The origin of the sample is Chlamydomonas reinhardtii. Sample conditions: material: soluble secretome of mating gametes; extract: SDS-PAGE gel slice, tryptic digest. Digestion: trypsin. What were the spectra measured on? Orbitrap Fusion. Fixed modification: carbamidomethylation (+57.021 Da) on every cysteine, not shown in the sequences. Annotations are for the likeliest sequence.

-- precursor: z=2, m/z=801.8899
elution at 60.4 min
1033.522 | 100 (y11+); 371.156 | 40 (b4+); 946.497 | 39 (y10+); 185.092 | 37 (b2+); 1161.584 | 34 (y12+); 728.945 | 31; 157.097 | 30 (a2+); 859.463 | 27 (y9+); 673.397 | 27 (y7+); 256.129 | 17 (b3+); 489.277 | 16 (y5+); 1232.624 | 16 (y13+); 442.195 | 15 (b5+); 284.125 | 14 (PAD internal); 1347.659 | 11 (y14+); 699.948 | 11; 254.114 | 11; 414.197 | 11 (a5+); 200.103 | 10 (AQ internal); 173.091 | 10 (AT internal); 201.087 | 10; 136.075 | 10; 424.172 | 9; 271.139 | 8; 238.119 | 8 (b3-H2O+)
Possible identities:
* SPADAQSSADAIAATAR, 99%
Chemical formula: C64H107N21O27; Calculated mass: 1601.7645 Da; Mass error: +0.4 ppm; Bond coverage: 9 of 16; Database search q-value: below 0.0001